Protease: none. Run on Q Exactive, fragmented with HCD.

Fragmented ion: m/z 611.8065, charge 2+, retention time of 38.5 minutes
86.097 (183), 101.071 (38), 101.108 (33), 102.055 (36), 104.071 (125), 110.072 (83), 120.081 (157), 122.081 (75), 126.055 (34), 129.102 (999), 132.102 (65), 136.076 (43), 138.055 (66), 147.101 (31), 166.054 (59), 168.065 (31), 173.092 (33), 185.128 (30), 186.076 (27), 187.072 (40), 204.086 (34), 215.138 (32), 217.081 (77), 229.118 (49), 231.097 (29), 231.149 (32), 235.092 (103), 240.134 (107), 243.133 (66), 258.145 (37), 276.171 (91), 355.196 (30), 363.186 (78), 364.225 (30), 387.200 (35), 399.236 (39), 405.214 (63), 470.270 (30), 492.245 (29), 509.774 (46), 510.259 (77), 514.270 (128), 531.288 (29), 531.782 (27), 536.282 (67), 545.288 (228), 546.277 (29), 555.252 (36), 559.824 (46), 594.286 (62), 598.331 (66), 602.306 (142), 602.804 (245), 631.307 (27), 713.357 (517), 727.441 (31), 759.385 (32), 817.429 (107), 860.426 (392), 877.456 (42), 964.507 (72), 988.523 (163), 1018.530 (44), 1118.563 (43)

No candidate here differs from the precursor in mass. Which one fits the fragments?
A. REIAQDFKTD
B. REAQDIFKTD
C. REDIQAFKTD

Candidate A: REIAQDFKTD.

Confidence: 99%
Annotated peaks: 235.092 is y2, 363.186 is y3, 510.259 is y4, 399.236 is b3, 470.270 is b4, 598.331 is b5, 713.357 is b6, 860.426 is b7, 988.523 is b8, 545.288 is b9++, 217.081 is y2-H2O, 492.245 is y4-H2O, 536.282 is b9-H2O++, 602.804 is precursor-H2O++, 185.128 is internal IA, 215.138 is internal EI-CO, 243.133 is internal EI, 276.171 is internal FK, 86.097 is Imm-L/I, 101.071 is Imm-Q, 101.108 is Imm-K, 102.055 is Imm-E, 120.081 is Imm-F